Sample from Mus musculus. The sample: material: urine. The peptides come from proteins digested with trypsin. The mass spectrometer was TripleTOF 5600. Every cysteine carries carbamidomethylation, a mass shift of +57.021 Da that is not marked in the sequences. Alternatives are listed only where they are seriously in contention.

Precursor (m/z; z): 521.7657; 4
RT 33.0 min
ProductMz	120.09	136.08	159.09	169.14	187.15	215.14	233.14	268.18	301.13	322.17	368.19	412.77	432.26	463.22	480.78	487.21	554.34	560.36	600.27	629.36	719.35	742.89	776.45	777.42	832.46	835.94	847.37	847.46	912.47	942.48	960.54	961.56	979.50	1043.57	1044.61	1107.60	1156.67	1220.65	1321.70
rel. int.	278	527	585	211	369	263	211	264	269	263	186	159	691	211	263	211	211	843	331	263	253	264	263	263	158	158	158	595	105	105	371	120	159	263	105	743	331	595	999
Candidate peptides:
1. INGEWYTIM(+15.99)LATDKREK - 0.99
Theoretical neutral mass: 2083.0408 Da; Precursor mass error: -3.4 ppm; Intensity explained: 57%; Bonds covered: 9 of 16; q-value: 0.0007; Source protein: Major urinary protein 20 (Mup20, Q5FW60); Organism: Mus musculus; Stretches of unproven order: I1-E4, A11-D13, R15-K17
Peak annotations:
432.26 → y3+
560.36 → y4+
847.46 → y7+
960.54 → y8+
480.78 → y8++
1107.60 → y9+
1220.65 → y10+
1321.70 → y11+
742.89 → y12++
835.94 → y13++
600.27 → b5+
1156.67 → y10-CH4SO+
847.37 → b7-NH3+
215.14 → internal-TI
159.09 → imm(W)